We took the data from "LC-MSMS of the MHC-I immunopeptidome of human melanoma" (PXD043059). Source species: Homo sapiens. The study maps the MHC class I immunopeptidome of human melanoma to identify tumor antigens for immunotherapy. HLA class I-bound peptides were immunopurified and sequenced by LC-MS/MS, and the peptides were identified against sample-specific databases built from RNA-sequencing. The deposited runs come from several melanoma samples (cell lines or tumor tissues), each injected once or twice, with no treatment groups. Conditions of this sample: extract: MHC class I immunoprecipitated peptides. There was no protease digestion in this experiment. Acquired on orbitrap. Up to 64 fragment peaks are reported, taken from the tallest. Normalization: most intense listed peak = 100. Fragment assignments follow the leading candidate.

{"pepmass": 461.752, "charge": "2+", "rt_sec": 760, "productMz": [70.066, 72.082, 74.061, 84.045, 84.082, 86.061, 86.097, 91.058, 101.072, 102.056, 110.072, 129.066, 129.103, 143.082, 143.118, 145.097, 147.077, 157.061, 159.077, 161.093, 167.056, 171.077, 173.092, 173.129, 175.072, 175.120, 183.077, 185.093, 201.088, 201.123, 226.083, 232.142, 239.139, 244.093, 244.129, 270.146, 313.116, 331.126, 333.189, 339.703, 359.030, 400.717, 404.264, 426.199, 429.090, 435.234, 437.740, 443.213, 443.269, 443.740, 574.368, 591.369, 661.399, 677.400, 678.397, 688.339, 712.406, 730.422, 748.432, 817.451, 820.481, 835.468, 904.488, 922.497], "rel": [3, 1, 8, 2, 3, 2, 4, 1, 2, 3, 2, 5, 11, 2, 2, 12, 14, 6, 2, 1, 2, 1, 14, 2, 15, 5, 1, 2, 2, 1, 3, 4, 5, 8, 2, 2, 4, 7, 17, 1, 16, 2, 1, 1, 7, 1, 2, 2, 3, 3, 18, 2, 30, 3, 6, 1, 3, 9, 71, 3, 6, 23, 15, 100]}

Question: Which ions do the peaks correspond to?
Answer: y1 +R at 175.12; y2 +G at 232.14; y3 +T at 333.19; y5 +LK at 574.37; y6 +S at 661.40; y7 +S at 748.43; y8 +S at 835.47; b2 +SS at 175.07; y4-H2O at 443.27; y7-H2O at 730.42; y8-H2O at 817.45; b2-H2O at 157.06; b3-H2O at 244.09; b4-H2O at 331.13; a2 at 147.08; precursor at 922.50; int. TG at 159.08; int. SL-CO at 173.13; int. SL at 201.12; T immonium at 74.06; K-NH3 immonium at 84.08; L/I immonium at 86.10

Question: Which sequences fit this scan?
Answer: SSSSLKTGR
Match probability: 99%

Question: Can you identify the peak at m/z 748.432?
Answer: m/z 748.432 = y7; the last 7 residues (SSLKTGR), charge 1+.